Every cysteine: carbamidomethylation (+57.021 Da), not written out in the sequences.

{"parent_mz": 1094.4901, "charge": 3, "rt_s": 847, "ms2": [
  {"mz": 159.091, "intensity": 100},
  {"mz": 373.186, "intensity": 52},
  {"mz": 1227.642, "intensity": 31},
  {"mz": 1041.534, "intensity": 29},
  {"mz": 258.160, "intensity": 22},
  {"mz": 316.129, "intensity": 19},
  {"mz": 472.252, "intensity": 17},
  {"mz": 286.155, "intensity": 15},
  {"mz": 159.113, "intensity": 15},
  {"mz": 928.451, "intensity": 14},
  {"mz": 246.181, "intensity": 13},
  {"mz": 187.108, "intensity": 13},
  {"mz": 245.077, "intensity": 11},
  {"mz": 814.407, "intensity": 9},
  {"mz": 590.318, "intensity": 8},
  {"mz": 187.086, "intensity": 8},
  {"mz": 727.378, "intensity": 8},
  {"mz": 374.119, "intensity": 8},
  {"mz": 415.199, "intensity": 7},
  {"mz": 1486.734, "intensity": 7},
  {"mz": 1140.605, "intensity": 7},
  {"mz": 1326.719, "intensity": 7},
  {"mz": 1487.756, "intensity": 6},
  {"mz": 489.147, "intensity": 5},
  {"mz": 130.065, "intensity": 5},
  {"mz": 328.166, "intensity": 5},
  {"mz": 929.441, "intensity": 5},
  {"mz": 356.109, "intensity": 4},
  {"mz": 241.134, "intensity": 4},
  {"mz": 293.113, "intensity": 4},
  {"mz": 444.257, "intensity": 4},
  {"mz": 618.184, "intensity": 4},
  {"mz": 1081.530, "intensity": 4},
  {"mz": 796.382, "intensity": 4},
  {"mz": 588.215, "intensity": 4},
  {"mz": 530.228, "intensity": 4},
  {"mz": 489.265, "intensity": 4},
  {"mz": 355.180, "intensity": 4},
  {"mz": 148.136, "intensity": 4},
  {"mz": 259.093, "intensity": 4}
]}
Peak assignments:
y2	246.181
y4	489.265
y5	590.318
y6	727.378
y7	814.407
y8	928.451
y9	1041.534
y10	1140.605
y11	1227.642
y12	1326.719
y13	1486.734
b2	187.108
b3	373.186
b4	472.252
y7-H2O	796.382
b3-H2O	355.180
a2	159.113
internal DE	245.077
internal VW-CO	258.160
internal EE	259.093
internal VW	286.155
internal EY	293.113
internal WE	316.129
internal DEE-H2O	356.109
internal DEE	374.119
internal VWE	415.199
internal DEED	489.147
internal WEVD	530.228
imm. W	159.091
Candidates:
1. SVWVWEVDEEDEYECVSVLNSHTQDVK 99%
PTMs: only the fixed ones
Calculated monoisotopic mass: 3280.4507 Da
Backbone bonds with an ion: 14 of 26
Measured neutral mass: 3280.448 Da

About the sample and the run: Protease used: trypsin. The experiment used Orbitrap Fusion Lumos as its mass spectrometer.